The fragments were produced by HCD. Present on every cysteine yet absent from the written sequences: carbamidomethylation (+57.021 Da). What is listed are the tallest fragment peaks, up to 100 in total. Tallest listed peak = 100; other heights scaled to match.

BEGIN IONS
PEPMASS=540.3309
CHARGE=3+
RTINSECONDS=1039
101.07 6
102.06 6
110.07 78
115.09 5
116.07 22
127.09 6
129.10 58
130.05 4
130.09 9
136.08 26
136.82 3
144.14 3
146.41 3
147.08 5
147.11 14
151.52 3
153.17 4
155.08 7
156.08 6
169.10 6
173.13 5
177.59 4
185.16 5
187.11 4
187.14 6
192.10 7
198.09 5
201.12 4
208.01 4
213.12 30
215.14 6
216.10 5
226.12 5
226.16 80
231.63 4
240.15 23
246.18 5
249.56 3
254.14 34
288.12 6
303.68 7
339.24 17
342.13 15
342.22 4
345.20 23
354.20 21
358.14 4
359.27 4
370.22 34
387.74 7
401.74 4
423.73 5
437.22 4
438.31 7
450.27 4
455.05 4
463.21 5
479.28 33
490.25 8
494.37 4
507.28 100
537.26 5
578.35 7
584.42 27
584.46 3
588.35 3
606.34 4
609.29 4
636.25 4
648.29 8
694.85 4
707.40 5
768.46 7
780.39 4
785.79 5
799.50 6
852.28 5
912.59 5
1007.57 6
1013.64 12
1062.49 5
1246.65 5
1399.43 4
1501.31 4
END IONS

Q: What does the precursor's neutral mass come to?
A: Taking the proton mass 1.00728 off the m/z and then multiplying by 3 gives 1617.971 Da.

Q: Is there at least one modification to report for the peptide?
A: None.

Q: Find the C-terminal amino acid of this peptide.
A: Lysine, K.

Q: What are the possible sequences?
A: RVNHVTLSQPKIVK
Probability: 0.99
Other possibilities: none in contention

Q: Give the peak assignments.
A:
- immonium Q, 101.07
- immonium H, 110.07
- y1-H2O, 129.10
- y1-NH3, 130.09
- y1, 147.11
- int(VT-CO), 173.13
- int(TL-CO), 187.14
- int(SQ-H2O), 198.09
- int(VT), 201.12
- int(TL), 215.14
- int(SQ), 216.10
- int(QP), 226.12
- int(PK), 226.16
- y2, 246.18
- b4^2+, 254.14
- b5^2+, 303.68
- int(PKI), 339.24
- a3, 342.22
- b6-H2O^2+, 345.20
- b6^2+, 354.20
- y3, 359.27
- b3, 370.22
- b7-H2O^2+, 401.74
- int(PKIV), 438.31
- a4, 479.28
- b4-NH3, 490.25
- b4, 507.28
- a5, 578.35
- y5, 584.42
- b5, 606.34
- b6, 707.40
- y7, 799.50
- y8, 912.59
- y9, 1013.64

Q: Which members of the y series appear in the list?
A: y1, y2, y3, y5, y7, y8 and y9.